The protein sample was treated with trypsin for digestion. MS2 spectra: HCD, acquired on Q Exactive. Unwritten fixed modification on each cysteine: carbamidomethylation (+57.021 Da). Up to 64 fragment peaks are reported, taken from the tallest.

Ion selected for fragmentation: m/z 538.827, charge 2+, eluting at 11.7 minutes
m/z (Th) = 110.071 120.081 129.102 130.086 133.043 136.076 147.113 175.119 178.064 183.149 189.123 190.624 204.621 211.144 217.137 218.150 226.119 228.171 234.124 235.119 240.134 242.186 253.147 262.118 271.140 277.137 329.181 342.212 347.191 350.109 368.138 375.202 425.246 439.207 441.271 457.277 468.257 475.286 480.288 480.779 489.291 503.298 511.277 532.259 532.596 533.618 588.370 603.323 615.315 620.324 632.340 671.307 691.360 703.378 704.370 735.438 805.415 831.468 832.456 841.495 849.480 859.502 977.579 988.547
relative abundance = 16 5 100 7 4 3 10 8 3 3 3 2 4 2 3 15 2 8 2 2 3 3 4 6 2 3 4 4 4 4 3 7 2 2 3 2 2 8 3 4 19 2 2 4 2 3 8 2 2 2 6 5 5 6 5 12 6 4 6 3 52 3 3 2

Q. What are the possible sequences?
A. VKNFLKEAK (secure, 99%)

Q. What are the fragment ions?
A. y1-H2O 129.102, y7 849.480, y2 218.150, y6 735.438, y1 147.113, b2 228.171, y5 588.370, y4 475.286, internal NFL 375.202, y1-NH3 130.086, y7-NH3 832.456, internal NF 262.118, Imm-F 120.081, y8-NH3 2+ 480.779, y3-H2O 329.181, y7-H2O 831.468, y3 347.191, b3 342.212, y8 977.579, y8-H2O 2+ 480.288, b7 859.502, b7-H2O 841.495, internal LK 242.186, y7 2+ 425.246, internal NF-CO 234.124, y4-H2O 457.277, b2-NH3 211.144, internal KNFL 503.298

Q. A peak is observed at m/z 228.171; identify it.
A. m/z 228.171 is b2: the first 2 residues (VK), charge 1+.

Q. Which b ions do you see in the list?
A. b2, b3 and b7.